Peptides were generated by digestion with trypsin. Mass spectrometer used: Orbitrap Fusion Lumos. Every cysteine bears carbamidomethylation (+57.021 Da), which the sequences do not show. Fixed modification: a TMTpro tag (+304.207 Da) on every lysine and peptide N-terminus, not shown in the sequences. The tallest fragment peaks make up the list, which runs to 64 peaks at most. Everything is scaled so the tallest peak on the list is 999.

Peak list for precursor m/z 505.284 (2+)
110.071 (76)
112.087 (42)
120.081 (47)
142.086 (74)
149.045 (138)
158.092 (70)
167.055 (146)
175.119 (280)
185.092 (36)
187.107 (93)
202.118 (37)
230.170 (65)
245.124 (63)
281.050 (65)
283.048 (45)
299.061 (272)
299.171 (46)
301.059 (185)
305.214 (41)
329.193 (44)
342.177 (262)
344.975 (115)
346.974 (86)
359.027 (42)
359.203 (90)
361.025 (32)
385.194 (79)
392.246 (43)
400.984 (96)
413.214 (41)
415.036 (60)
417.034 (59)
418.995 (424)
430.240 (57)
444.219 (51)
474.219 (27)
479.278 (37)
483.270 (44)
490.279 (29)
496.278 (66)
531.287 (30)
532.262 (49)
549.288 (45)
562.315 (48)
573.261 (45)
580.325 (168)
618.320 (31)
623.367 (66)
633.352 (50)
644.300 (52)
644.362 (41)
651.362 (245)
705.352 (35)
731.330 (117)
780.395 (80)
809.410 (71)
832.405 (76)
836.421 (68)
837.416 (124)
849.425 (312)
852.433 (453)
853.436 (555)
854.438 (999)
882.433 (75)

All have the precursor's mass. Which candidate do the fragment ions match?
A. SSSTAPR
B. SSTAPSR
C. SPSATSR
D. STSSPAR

B, i.e. SSTAPSR.

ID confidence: 99%
Ions assigned: y1 175.119, y3 359.203, y4 430.240, y5 531.287, y6 618.320, b1 392.246, b2 479.278, b3 580.325, b4 651.362, y1-NH3 158.092, y2-NH3 245.124, y3-NH3 342.177, y4-NH3 413.214, b3-H2O 562.315, b4-H2O 633.352, a4 623.367, p-H2O++ 496.278, immonium R-NH3 112.087, intact tag 305.214